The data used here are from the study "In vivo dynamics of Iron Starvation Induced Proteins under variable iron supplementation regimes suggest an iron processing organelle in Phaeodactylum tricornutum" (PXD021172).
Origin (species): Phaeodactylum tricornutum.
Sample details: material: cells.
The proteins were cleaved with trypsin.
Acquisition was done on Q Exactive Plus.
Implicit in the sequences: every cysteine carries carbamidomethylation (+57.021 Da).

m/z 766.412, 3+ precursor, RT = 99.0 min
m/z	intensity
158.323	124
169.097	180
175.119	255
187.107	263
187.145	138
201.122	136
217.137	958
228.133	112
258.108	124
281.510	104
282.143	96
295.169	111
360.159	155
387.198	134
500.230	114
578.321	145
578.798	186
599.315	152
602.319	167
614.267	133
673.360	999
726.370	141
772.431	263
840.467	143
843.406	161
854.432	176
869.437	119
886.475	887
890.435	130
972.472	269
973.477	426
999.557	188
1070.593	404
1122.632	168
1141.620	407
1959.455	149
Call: MIDPSSLVELAAALNVAQEVAR
Match confidence: probable, 90%
Monoisotopic mass: 2296.2097 Da; Intensity explained: 62%; Bonds covered: 10 of 21; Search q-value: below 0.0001; Neutral mass: 2296.214 Da; Order not shown by the fragments: M1-D3, P4-E9, L10-A11, Q18-A21
Peaks accounted for:
y6: 673.360
a2: 217.137
y8: 886.475
y11: 1141.620
y10: 1070.593
b9: 972.472
y7: 772.431
y1: 175.119
y9: 999.557
y5: 602.319
b3: 360.159
int(SL): 201.122
int(QE): 258.108
y8-NH3: 869.437
int(LN): 228.133